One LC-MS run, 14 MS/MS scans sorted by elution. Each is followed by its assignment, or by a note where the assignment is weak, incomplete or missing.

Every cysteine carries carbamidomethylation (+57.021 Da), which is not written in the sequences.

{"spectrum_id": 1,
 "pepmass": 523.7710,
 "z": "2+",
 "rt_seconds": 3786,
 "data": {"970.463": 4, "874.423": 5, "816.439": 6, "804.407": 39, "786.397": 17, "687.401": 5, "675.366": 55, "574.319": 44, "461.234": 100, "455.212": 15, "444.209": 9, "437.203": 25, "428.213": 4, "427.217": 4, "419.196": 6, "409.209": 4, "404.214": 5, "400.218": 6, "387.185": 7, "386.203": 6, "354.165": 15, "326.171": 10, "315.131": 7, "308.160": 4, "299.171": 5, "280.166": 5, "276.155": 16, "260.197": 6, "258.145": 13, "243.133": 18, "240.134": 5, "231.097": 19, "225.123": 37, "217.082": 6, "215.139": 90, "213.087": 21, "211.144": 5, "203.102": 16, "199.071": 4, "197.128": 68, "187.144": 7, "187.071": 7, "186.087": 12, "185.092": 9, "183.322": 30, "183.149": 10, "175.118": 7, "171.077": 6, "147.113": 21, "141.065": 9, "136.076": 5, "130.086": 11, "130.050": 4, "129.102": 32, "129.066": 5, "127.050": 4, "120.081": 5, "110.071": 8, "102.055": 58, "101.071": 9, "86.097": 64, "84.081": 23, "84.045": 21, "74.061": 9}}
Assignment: Q[Deamidated]LETLGQEK
Posterior probability: 99%
Share of listed intensity explained: 74%
Bond coverage: 7 of 8
Peak assignments: 461.234 [y4] | 215.139 [a2] | 86.097 [imm. L/I] | 102.055 [a1] | 675.366 [y6] | 574.319 [y5] | 804.407 [y7] | 225.123 [b2-H2O] | 129.102 [y1-H2O] | 84.081 [imm. K-NH3] | 213.087 [ET-H2O internal] | 147.113 [y1] | 84.045 [imm. E-H2O] | 231.097 [ET internal] | 243.133 [b2] | 786.397 [y7-H2O] | 203.102 [ET-CO internal] | 276.155 [y2] | 354.165 [b3-H2O] | 455.212 [b4-H2O] | 258.145 [y2-H2O] | 186.087 [GQ internal] | 130.086 [y1-NH3] | 444.209 [y4-NH3] | 74.061 [imm. T] | 101.071 [imm. Q] | 315.131 [GQE internal] | 387.185 [y3-NH3] | 400.218 [TLGQ internal] | 386.203 [y3-H2O] | 404.214 [y3] | 299.171 [LGQ internal] | 428.213 [LGQE internal]

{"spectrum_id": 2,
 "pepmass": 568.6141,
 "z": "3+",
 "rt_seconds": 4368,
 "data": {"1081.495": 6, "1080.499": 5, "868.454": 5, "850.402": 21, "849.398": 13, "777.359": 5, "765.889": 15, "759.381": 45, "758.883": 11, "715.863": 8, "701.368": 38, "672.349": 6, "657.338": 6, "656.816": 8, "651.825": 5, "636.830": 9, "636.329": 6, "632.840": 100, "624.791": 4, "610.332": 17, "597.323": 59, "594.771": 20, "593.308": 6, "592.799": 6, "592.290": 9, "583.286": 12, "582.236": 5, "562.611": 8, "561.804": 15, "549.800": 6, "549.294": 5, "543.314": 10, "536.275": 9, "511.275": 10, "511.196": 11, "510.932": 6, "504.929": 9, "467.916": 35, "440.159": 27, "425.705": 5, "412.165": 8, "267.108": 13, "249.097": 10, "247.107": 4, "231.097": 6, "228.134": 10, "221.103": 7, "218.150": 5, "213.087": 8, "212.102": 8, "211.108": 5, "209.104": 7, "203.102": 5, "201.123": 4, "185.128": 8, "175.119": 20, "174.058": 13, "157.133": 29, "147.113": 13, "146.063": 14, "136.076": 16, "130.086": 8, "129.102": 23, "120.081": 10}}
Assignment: [Acetyl]-MEHAATTGPRPGPPSR
Posterior probability: 99%
Share of listed intensity explained: 52%
Bond coverage: 9 of 15
Peak assignments: 632.840 [y13²⁺] | 597.323 [y12²⁺] | 701.368 [y14²⁺] | 467.916 [y14³⁺] | 440.159 [b3] | 175.119 [y1] | 610.332 [y6] | 561.804 [y11²⁺] | 765.889 [y15²⁺] | 146.063 [a1] | 267.108 [EH internal] | 174.058 [b1] | 511.196 [b4] | 249.097 [EH-H2O internal] | 511.275 [y10²⁺] | 562.611 [precursor-H2O³⁺] | 412.165 [a3] | 209.104 [HA internal] | 510.932 [y15³⁺] | 593.308 [y6-NH3] | 203.102 [TT internal] | 582.236 [b5] | 624.791 [b12²⁺]

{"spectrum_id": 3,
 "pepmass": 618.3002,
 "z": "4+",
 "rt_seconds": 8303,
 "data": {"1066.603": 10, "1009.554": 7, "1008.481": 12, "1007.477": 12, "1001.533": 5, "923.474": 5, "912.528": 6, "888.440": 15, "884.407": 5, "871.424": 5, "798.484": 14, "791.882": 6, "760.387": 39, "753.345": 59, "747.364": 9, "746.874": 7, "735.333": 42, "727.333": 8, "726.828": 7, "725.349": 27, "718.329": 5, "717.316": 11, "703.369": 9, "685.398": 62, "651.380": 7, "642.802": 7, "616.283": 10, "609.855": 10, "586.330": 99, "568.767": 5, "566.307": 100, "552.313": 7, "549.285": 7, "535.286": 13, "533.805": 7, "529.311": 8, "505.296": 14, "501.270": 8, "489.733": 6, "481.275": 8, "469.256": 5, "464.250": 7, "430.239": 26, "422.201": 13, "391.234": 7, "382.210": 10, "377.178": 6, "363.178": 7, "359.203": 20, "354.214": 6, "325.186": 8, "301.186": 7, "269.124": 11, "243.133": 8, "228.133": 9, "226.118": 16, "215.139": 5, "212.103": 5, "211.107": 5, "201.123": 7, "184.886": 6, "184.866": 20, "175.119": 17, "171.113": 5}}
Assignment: ERLGCHPQTGFADIQGHPFFR
Posterior probability: 99%
Share of listed intensity explained: 47%
Bond coverage: 11 of 20
Peak assignments: 566.307 [y4] | 753.345 [b6] | 735.333 [b13²⁺] | 760.387 [y6] | 725.349 [a6] | 175.119 [y1] | 226.118 [PQ internal] | 888.440 [y7] | 269.124 [b2-NH3] | 382.210 [b3-NH3] | 616.283 [b5] | 703.369 [y5] | 501.270 [y8²⁺] | 727.333 [b13-NH3²⁺ iso1] | 726.828 [b13-NH3²⁺] | 746.874 [y13²⁺] | 363.178 [HPQ internal] | 549.285 [y4-NH3] | 791.882 [b14²⁺] | 377.178 [b6²⁺] | 489.733 [b8²⁺] | 884.407 [b16²⁺] | 568.767 [b10²⁺] | 871.424 [y7-NH3] | 1001.533 [y8] | 469.256 [y3]
Probable second peptide in the scan: GLGPNLVGVAPSR [z=2] - 171.113 [b2] | 228.133 [b3] | 325.186 [b4] | 359.203 [y3] | 430.239 [y4] | 529.311 [y5] | 552.313 [b6] | 586.330 [y6] | 651.380 [b7] | 685.398 [y7] | 798.484 [y8] | 912.528 [y9] | 1066.603 [y11]

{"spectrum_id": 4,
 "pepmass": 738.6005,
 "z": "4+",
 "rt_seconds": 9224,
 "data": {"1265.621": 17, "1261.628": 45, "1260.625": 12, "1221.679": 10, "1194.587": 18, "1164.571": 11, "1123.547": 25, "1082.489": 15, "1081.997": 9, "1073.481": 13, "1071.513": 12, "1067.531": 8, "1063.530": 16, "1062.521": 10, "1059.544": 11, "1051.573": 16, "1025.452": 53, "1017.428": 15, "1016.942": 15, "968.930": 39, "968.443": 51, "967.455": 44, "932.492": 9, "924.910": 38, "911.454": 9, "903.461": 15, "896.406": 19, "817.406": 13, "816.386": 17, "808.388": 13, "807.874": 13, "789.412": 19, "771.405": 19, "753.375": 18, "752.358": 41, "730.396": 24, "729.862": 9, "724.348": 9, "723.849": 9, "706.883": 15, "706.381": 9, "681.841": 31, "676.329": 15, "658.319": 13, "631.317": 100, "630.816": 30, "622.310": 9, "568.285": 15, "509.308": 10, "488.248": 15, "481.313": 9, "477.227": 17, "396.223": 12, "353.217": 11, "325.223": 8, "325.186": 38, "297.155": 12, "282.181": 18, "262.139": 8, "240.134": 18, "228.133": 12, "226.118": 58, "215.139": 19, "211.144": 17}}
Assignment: PQVYSTLLNSGCQGGEHAACFTELRR
Posterior probability: 99%
Share of listed intensity explained: 43%
Bond coverage: 13 of 25
Peak assignments: 226.118 [b2] | 1025.452 [y18²⁺] | 968.443 [y17²⁺] | 752.358 [y13²⁺] | 325.186 [b3] | 924.910 [y16²⁺] | 630.816 [y10²⁺] | 896.406 [y15²⁺] | 771.405 [b7-H2O] | 789.412 [b7] | 215.139 [TL internal] | 816.386 [y14²⁺] | 676.329 [b6] | 1016.942 [y18-NH3²⁺] | 488.248 [b4] | 658.319 [b6-H2O] | 1073.481 [y19-NH3²⁺] | 807.874 [y14-NH3²⁺] | 228.133 [QV internal] | 1260.625 [y10] | 1081.997 [y19²⁺] | 724.348 [y12²⁺ iso1] | 622.310 [y10-NH3²⁺] | 723.849 [y12²⁺]

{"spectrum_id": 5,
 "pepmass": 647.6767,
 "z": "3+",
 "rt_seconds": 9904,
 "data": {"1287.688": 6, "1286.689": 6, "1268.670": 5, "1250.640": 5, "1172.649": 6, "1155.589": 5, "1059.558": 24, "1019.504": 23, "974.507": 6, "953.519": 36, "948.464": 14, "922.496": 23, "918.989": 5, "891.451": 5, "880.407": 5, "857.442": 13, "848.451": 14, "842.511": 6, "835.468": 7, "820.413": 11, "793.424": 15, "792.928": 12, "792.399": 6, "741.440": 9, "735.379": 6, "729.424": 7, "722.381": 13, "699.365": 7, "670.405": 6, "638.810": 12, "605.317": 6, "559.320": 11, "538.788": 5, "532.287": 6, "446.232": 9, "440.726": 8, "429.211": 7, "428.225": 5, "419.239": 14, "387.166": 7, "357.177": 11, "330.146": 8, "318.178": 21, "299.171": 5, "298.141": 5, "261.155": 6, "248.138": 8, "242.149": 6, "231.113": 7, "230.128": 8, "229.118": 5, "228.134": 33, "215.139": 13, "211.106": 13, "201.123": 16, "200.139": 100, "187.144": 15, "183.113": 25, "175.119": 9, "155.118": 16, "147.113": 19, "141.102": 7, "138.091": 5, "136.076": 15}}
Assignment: NLEGLQNLHSLYLQGNK
Posterior probability: 99%
Share of listed intensity explained: 59%
Bond coverage: 13 of 16
Peak assignments: 200.139 [a2] | 228.134 [b2] | 183.113 [SL-H2O internal] | 1059.558 [y9] | 922.496 [y8] | 318.178 [y3] | 147.113 [y1] | 201.123 [SL internal] | 136.076 [imm. Y] | 793.424 [y14²⁺ iso1] | 848.451 [y15-H2O²⁺] | 722.381 [y6] | 857.442 [y15²⁺] | 211.106 [b2-NH3] | 792.928 [y14²⁺] | 357.177 [b3] | 559.320 [y5] | 446.232 [y4] | 699.365 [y12-NH3²⁺] | 835.468 [y7] | 429.211 [y4-NH3] | 1172.649 [y10] | 1287.688 [y11 iso1] | 242.149 [LQ internal] | 261.155 [y2] | 1286.689 [y11] | 1268.670 [y11-H2O] | 428.225 [y4-H2O] | 299.171 [GLQ internal]

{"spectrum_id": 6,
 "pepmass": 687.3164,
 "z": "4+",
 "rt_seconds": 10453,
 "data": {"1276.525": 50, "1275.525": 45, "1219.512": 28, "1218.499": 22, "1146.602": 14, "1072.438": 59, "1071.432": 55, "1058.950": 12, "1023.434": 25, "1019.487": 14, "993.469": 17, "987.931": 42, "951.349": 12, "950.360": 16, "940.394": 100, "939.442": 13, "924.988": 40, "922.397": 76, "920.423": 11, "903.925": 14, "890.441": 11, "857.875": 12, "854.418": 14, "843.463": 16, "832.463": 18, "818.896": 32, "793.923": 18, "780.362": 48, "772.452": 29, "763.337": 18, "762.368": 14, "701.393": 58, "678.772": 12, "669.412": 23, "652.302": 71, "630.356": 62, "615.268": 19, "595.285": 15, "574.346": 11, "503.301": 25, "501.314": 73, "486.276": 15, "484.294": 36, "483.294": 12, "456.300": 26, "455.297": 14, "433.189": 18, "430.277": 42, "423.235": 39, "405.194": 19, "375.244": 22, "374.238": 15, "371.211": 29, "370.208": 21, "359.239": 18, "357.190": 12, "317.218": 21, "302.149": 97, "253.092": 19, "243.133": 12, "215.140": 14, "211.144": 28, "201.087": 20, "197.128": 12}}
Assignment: HDKEDFPASWRSEEEMAAEAAALR
Posterior probability: 90%
Share of listed intensity explained: 24%
Bond coverage: 10 of 23
Peak assignments: 922.397 [b15²⁺] | 501.314 [y5] | 630.356 [y6] | 701.393 [y7] | 430.277 [y4] | 1023.434 [b17²⁺] | 253.092 [b2] | 615.268 [b15³⁺] | 359.239 [y3] | 903.925 [y16²⁺] | 939.442 [y17²⁺] | 857.875 [b14²⁺] | 1058.950 [b18²⁺]

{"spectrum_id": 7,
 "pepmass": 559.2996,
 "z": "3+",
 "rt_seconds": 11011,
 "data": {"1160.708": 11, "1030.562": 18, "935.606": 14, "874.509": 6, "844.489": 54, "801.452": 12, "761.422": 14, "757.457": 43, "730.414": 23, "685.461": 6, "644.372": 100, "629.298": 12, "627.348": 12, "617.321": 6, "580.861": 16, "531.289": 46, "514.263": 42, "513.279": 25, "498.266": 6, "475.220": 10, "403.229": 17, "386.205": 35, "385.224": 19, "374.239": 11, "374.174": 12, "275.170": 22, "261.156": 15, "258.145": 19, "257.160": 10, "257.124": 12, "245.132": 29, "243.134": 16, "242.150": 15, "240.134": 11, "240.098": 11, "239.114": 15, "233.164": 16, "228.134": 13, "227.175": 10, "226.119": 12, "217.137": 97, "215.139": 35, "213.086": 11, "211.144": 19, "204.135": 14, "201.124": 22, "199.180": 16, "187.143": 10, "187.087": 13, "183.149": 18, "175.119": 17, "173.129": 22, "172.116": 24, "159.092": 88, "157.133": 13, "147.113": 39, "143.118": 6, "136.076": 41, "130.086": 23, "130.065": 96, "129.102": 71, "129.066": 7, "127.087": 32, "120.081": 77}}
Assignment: [Carbamyl]-MLETKWSLLQQQK
Posterior probability: 60%
Runners-up: MLETK[Carbamyl]WSLLQQQK, 40%
The peaks do not settle the modification site.
Peak assignments, assuming the first: 644.372 [y5] | 159.092 [imm. W] | 129.102 [y1-H2O] | 844.489 [y7] | 531.289 [y4] | 757.457 [y6] | 514.263 [y4-NH3] | 147.113 [y1] | 386.205 [y3-NH3] | 513.279 [y4-H2O] | 130.086 [y1-NH3] | 275.170 [y2] | 258.145 [y2-NH3] | 1030.562 [y8] | 403.229 [y3] | 629.298 [b5-NH3] | 627.348 [y5-NH3] | 257.160 [y2-H2O] | 498.266 [LQQQ internal]

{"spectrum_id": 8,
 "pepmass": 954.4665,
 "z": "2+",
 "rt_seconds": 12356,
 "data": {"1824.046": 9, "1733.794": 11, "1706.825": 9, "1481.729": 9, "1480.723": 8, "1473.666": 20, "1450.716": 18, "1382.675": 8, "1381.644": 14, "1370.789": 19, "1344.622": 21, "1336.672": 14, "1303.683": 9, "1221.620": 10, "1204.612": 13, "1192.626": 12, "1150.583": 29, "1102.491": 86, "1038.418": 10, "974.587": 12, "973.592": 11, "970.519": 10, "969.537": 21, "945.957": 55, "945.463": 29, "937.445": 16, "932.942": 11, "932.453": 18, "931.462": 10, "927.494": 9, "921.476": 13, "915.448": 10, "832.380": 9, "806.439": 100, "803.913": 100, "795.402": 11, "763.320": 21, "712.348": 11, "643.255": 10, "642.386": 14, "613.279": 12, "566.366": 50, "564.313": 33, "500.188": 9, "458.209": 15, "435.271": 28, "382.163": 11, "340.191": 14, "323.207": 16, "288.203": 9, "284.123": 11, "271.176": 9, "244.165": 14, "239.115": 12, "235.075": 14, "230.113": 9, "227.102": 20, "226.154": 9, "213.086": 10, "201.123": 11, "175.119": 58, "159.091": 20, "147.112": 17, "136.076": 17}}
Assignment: WDRNGSGTLDLEEFLR
Posterior probability: 99%
Share of listed intensity explained: 51%
Bond coverage: 9 of 15
Peak assignments: 806.439 [y6] | 803.913 [y14²⁺] | 1102.491 [b10] | 175.119 [y1] | 945.957 [precursor-NH3²⁺] | 564.313 [y4] | 945.463 [precursor-H2O²⁺] | 435.271 [y3] | 1344.622 [b12] | 159.091 [imm. W] | 1473.666 [b13] | 1450.716 [y13] | 458.209 [b3] | 1336.672 [y12] | 1192.626 [y10] | 795.402 [y14-NH3²⁺] | 271.176 [y2-NH3] | 288.203 [y2]

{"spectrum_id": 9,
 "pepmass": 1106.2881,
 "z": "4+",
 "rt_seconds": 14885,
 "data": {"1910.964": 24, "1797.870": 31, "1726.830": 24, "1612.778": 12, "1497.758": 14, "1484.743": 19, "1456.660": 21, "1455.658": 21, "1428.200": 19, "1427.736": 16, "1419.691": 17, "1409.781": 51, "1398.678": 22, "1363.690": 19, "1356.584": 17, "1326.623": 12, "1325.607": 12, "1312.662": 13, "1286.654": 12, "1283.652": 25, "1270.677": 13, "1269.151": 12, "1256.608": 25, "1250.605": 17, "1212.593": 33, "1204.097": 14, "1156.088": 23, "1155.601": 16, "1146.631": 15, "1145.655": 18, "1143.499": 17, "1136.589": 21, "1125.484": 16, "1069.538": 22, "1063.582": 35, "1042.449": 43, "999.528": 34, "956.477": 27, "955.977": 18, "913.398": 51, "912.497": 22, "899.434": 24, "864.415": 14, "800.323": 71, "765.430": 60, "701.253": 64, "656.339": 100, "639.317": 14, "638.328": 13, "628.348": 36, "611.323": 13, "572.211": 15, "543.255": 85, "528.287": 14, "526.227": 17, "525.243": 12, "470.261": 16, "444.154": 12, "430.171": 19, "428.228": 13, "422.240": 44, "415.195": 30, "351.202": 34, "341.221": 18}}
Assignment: LQWDIPGECQEVIETSLNTANLLANDVDFHSFPFVAFGK
Posterior probability: 99%
Share of listed intensity explained: 65%
Bond coverage: 22 of 38
Peak assignments: 656.339 [b5] | 543.255 [b4] | 701.253 [PGECQE internal] | 765.430 [y7] | 422.240 [y4] | 628.348 [a5] | 999.528 [y9] | 351.202 [y3] | 1212.593 [y22²⁺] | 1797.870 [y16] | 415.195 [WDI internal] | 956.477 [y17²⁺ iso1] | 1283.652 [y11] | 1910.964 [y17] | 899.434 [y16²⁺] | 1726.830 [y15] | 1069.538 [y19²⁺] | 1398.678 [y12] | 912.497 [y8] | 1136.589 [y10] | 1456.660 [b12 iso1] | 1455.658 [b12] | 430.171 [QWD internal] | 341.221 [NLL internal] | 955.977 [y17²⁺] | 1356.584 [b11] | 526.227 [b4-NH3] | 470.261 [QEVI internal] | 572.211 [PGECQ internal] | 1497.758 [y13] | 1204.097 [y22-NH3²⁺] | 639.317 [b5-NH3] | 638.328 [b5-H2O] | 1312.662 [y24²⁺] | 428.228 [b3] | 1612.778 [y14] | 1269.151 [y23²⁺] | 525.243 [b4-H2O] | 444.154 [PGEC internal]

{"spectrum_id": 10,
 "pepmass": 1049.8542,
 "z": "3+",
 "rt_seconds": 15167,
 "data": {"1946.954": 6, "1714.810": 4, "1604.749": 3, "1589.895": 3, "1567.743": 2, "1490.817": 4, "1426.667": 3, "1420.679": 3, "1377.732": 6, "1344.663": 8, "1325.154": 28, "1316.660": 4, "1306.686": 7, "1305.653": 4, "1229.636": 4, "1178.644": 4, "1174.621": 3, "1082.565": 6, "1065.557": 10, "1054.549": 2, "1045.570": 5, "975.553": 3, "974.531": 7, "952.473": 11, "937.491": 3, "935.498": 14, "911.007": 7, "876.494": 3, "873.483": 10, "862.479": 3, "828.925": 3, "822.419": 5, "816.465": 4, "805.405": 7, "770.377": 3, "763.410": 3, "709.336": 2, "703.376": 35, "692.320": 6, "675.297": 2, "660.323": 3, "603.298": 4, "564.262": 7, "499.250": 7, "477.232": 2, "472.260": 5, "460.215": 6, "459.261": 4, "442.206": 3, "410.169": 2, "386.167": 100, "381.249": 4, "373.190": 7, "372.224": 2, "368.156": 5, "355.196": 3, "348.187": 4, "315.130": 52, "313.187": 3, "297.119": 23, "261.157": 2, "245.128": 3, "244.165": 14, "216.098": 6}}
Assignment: [Acetyl]-GSQALPPGPMQTLIFFDMEATGLPFSQPK
Posterior probability: 99%
Share of listed intensity explained: 63%
Bond coverage: 14 of 28
Peak assignments: 386.167 [b4] | 315.130 [b3] | 703.376 [y6] | 1325.154 [y24²⁺] | 297.119 [b3-H2O] | 244.165 [y2] | 873.483 [y8] | 974.531 [y9] | 499.250 [b5] | 460.215 [PFSQ internal] | 216.098 [SQ internal] | 1045.570 [y10] | 368.156 [b4-H2O] | 816.465 [y7] | 1714.810 [y15] | 1305.653 [y12] | 245.128 [PF internal] | 355.196 [y3-NH3] | 1420.679 [y13] | 313.187 [QAL internal] | 261.157 [IF internal] | 372.224 [y3] | 1567.743 [y14] | 410.169 [FFD internal]

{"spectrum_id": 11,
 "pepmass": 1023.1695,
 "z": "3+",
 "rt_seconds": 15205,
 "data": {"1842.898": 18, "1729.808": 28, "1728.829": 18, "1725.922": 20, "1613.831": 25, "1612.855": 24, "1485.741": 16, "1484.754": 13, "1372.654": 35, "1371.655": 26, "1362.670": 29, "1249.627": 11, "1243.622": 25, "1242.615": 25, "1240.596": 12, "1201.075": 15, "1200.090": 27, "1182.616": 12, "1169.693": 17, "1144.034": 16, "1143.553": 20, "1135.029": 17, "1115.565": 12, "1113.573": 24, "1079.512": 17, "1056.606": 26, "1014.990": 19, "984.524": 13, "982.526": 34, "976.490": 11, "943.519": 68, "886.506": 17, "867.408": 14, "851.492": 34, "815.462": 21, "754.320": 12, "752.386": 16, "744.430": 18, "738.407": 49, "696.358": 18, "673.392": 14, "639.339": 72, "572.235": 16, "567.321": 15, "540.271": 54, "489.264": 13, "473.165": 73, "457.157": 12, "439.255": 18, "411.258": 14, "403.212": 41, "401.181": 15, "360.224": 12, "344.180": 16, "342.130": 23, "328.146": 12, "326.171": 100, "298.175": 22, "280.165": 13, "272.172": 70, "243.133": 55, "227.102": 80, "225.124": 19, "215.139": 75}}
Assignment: ELTPEVLQEWLDELEEMMLVVHMPR at M+1
Posterior probability: 75%
Runners-up: ELTPEVLQ[Deamidated]EWLDELEEMMLVVHMPR, 15%
The 1 Da shift has two readings: isotope or deamidation.
Peak assignments, assuming the first: 326.171 [b3-H2O] | 227.102 [PE internal] | 215.139 [a2] | 639.339 [y5] | 272.172 [y2] | 243.133 [b2] | 540.271 [y4] | 738.407 [y6] | 403.212 [y3] | 1372.654 [y11 iso1] | 982.526 [y8] | 851.492 [y7] | 1371.655 [y11] | 1243.622 [y10 iso1] | 1242.615 [y10] | 1113.573 [y9] | 225.124 [b2-H2O] | 439.255 [PEVL internal] | 696.358 [PEVLQE internal] | 344.180 [b3] | 1484.754 [y12] | 1240.596 [y20-NH3²⁺]

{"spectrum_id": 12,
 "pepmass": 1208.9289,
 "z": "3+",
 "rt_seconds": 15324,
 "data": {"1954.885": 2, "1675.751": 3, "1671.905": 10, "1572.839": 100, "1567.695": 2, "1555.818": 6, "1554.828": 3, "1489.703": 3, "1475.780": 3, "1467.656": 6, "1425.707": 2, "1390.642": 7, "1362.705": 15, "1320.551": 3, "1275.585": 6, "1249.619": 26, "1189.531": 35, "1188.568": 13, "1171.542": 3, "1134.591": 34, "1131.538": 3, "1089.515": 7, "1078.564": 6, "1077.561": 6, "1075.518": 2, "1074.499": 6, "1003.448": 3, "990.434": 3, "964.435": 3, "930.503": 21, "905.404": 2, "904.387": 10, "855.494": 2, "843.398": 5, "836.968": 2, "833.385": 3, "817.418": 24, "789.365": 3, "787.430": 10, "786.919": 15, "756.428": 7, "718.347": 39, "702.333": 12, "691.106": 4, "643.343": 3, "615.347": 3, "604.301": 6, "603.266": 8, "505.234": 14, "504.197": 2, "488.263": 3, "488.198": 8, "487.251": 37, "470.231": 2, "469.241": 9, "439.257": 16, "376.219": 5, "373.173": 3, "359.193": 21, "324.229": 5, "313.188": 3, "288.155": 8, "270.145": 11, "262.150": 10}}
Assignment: SSLAQPQMM[Oxidation]VVSDVADMFVPLLDGFLVNVNESR
Posterior probability: 95%
Share of listed intensity explained: 81%
Bond coverage: 24 of 32
Peak assignments: 1572.839 [y14] | 718.347 [y6] | 487.251 [b5] | 1134.591 [y10] | 1249.619 [y11] | 817.418 [y7] | 359.193 [b4] | 930.503 [y8] | 439.257 [PLLD internal] | 786.919 [y14²⁺] | 1362.705 [y12] | 505.234 [y4] | 1188.568 [b11] | 702.333 [PQMM[Oxidation]VV internal] | 270.145 [b3-H2O] | 1671.905 [y15] | 262.150 [y2] | 469.241 [b5-H2O] | 288.155 [b3] | 603.266 [PQMM[Oxidation]V internal] | 1089.515 [b10] | 1390.642 [b13] | 1555.818 [y14-NH3] | 604.301 [y5] | 1078.564 [y9 iso1] | 1077.561 [y9] | 1275.585 [b12] | 324.229 [PLL internal] | 843.398 [b8] | 313.188 [LAQ internal] | 1489.703 [b14] | 643.343 [PLLDGF internal] | 1675.751 [b16] | 1554.828 [y14-H2O] | 990.434 [b9] | 1171.542 [b11-NH3] | 373.173 [SDVA internal] | 1475.780 [y13] | 470.231 [b5-NH3] | 504.197 [PQMM[Oxidation] internal] | 1425.707 [b14-CH4SO]

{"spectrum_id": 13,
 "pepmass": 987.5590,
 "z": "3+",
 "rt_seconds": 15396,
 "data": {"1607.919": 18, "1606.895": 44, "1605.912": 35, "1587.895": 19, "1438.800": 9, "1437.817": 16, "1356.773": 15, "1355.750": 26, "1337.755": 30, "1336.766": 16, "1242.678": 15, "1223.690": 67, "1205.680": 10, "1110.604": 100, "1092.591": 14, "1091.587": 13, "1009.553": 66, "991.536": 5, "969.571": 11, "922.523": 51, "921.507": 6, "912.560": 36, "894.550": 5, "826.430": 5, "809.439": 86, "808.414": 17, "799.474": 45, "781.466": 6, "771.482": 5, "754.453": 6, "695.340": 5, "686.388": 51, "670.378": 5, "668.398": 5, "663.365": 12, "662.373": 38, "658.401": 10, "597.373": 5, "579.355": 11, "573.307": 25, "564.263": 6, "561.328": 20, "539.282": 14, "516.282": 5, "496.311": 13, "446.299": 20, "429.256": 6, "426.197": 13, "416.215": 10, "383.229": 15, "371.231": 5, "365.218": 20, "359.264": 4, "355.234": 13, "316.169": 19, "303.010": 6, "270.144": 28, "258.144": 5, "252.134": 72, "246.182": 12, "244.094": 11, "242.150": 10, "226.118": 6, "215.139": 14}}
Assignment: LAMLSGILLGN[Deamidated]GTLPATILTSLFTDSLVK
Posterior probability: 99%
Share of listed intensity explained: 81%
Bond coverage: 22 of 28
Peak assignments: 1110.604 [y10] | 809.439 [y7] | 252.134 [PAT-H2O internal] | 1223.690 [y11] | 1009.553 [y9] | 686.388 [b7] | 922.523 [y8] | 799.474 [b8] | 1606.895 [b17-H2O] | 662.373 [y6] | 912.560 [b9] | 1605.912 [y15] | 1337.755 [b14-H2O] | 270.144 [PAT internal] | 1355.750 [b14] | 573.307 [b6] | 446.299 [y4] | 561.328 [y5] | 316.169 [b3] | 1587.895 [y15-H2O] | 1437.817 [y13] | 1336.766 [y12] | 383.229 [TLPA internal] | 1242.678 [b13] | 1092.591 [y10-H2O] | 215.139 [y4-NH3²⁺] | 496.311 [PATIL internal] | 246.182 [y2] | 969.571 [b10] | 1205.680 [y11-H2O] | 781.466 [b8-H2O] | 429.256 [b4] | 258.144 [LSG internal] | 991.536 [y9-H2O] | 771.482 [a8] | 894.550 [b9-H2O] | 371.231 [LSGI internal] | 516.282 [b5] | 359.264 [y3]

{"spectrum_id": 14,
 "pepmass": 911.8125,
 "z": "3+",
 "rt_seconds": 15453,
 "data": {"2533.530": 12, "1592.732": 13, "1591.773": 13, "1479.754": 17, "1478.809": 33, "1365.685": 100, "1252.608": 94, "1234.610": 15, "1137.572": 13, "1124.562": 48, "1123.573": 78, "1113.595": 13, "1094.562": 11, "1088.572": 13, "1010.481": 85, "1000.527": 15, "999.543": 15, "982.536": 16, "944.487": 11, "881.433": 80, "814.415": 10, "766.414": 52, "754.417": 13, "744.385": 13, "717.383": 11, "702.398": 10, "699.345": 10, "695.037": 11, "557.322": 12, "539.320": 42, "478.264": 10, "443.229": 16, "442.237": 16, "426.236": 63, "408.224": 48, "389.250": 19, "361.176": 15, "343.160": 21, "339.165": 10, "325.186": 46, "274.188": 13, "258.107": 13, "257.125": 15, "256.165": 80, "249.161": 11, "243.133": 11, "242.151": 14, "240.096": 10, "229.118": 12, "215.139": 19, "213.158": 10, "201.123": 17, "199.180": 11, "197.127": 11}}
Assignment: [Carbamyl]-VISTITNNIQQIIEIEDTFETLR
Posterior probability: 90%
Share of listed intensity explained: 64%
Bond coverage: 10 of 22
Peak assignments: 1365.685 [y11] | 1252.608 [y10] | 1010.481 [y8] | 256.165 [b2] | 881.433 [y7] | 1123.573 [y9] | 426.236 [b4-H2O] | 766.414 [y6] | 325.186 [b3-H2O] | 539.320 [b5-H2O] | 215.139 [TI internal] | 389.250 [y3] | 201.123 [IS internal] | 982.536 [b9-NH3] | 1234.610 [y10-H2O] | 257.125 [QQ internal] | 999.543 [b9] | 242.151 [IQ internal] | 754.417 [b7-H2O] | 557.322 [b5] | 197.127 [TI-H2O internal] | 243.133 [IE internal]

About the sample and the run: The material is from Homo sapiens. Experimental condition: material: high-grade serous ovarian tumour tissue; clinical group: high-grade serous ovarian cancer. Proteins were digested with trypsin. How were the ions fragmented? By HCD.